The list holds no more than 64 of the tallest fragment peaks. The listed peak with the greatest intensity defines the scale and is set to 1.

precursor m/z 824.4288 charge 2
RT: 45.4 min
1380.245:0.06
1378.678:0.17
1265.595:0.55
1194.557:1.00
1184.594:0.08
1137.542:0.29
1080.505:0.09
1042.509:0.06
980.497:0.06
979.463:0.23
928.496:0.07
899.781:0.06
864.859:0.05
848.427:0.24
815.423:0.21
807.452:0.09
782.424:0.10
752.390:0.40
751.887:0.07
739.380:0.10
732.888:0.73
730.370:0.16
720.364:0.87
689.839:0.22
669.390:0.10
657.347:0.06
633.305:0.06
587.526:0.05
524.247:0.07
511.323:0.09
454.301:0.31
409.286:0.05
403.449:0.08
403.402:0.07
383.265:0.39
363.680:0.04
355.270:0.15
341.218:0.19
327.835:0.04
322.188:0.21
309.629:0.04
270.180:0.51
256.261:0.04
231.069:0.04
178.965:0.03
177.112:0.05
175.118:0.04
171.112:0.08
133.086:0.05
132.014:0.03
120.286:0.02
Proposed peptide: unknown
Measured neutral mass: 1646.843 Da

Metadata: The biological source of the sample is Homo sapiens. Protein cleavage by trypsin. Fragmented by HCD.